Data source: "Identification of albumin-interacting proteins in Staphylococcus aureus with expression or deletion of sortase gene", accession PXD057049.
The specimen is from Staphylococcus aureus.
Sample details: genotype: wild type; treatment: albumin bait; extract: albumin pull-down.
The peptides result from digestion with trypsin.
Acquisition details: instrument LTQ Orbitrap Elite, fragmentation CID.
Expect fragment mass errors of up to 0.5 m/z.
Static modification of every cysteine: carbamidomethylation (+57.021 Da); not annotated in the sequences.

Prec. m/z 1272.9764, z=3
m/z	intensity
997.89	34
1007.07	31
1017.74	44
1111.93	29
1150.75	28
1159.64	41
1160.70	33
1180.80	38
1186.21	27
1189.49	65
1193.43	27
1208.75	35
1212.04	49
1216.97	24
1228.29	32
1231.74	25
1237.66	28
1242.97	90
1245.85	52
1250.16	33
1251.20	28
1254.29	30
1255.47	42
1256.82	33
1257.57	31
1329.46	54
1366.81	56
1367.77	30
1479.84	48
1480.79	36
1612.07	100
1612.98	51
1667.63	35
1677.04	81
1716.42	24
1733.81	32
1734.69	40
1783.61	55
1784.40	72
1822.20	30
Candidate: HLVDEPQNLIKQNCDQFEKLGEYGFQNALIVR via the M+1 peak (confidence 45%); else HLVDEPQNLIKQNCDQ[Deamidated]FEKLGEYGFQNALIVR (confidence 25%); else HLVDEPQNLIKQN[Deamidated]CDQFEKLGEYGFQNALIVR (confidence 5%)
Observed mass: 3815.907 Da (M+1 peak)
Fragment matches for the first candidate:
m/z 1017.74: y9
m/z 1180.80: y10 +Y
m/z 1366.81: y12 +GE
m/z 1479.84: y13 +L
m/z 1329.46: y22²⁺
m/z 1612.07: y27²⁺
m/z 1733.81: y29²⁺ +DE
m/z 1783.61: y30²⁺ +V
m/z 1189.49: y30³⁺
m/z 1159.64: b10
m/z 1254.29: b21²⁺
m/z 1216.97: b20-H2O²⁺
m/z 1160.70: b10 iso1
m/z 1367.77: y12 iso1
m/z 1480.79: y13 iso1